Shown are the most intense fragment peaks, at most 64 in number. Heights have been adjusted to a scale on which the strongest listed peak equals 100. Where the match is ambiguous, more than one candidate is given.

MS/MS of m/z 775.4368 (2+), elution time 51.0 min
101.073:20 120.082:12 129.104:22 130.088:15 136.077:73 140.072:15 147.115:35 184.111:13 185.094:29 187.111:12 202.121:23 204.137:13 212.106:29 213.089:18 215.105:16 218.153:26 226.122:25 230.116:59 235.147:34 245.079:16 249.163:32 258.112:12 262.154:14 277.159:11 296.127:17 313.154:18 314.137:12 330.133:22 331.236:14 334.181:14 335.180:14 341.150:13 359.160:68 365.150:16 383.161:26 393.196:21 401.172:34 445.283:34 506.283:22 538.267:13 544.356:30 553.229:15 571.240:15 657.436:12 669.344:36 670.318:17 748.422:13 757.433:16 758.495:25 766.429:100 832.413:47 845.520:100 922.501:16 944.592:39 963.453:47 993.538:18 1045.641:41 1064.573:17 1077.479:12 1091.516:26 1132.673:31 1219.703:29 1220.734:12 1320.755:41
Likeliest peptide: QTTSSTVSTLVNLAK (50%); QTTSSTVSTIVNLAK (50%)
Labelled peaks (top candidate):
- 147.115: y1
- 218.153: y2
- 331.236: y3
- 445.283: y4
- 544.356: y5
- 657.436: y6
- 758.495: y7
- 845.520: y8
- 944.592: y9
- 1045.641: y10
- 1132.673: y11
- 1219.703: y12
- 1320.755: y13
- 230.116: b2
- 129.104: y1-H2O
- 130.088: y1-NH3
- 212.106: b2-H2O
- 213.089: b2-NH3
- 313.154: b3-H2O
- 314.137: b3-NH3
- 401.172: b4-NH3
- 101.073: a1
- 202.121: a2
- 766.429: parent-H2O^2
- 187.111: VS internal
Apparently also in the isolation window: AESAQAAFEDAVITK (2+), giving b4 359.160, y8 922.501, y9 993.538, y10 1064.573

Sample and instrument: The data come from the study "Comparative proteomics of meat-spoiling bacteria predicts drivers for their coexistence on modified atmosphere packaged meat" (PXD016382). Sample details: material: bacterial cells; medium: meat simulation medium; time: exponential growth phase. The protease here was trypsin. Which instrument and fragmentation? Q Exactive HF-X and HCD.